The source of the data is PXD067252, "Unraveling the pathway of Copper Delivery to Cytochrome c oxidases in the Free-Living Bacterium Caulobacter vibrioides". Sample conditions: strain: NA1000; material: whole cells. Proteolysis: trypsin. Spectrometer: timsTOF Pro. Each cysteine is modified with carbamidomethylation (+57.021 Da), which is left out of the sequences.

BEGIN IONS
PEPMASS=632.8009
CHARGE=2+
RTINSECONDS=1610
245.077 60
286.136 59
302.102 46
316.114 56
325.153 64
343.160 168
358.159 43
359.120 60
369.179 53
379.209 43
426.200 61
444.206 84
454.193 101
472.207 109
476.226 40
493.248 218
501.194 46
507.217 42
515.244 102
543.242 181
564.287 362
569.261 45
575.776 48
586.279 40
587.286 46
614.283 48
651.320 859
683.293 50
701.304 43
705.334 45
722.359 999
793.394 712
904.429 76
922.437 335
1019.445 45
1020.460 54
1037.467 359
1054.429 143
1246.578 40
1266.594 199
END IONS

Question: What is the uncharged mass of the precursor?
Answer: 1263.587 Da = 2 × (m/z − 1.00728).

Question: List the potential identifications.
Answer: GGLDEAASANGFR (99%)

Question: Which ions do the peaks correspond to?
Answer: 722.359 = y7; 651.320 = y6; 793.394 = y8; 564.287 = y5; 1037.467 = y10; 922.437 = y9; 493.248 = y4; 543.242 = b6; 343.160 = b4; 472.207 = b5; 515.244 = a6; 454.193 = b5-H2O; 444.206 = a5; 904.429 = y9-H2O; 325.153 = b4-H2O; 245.077 = int(DE); 316.114 = int(DEA); 683.293 = b8-H2O; 575.776 = y11(2+); 614.283 = b7; 705.334 = y7-NH3; 1019.445 = y10-H2O; 379.209 = y3; 358.159 = int(LDE); 701.304 = b8; 476.226 = y4-NH3; 586.279 = a7

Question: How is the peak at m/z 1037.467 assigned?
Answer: You are looking at y10 at m/z 1037.467, which corresponds to the last 10 residues (DEAASANGFR), charge 1+.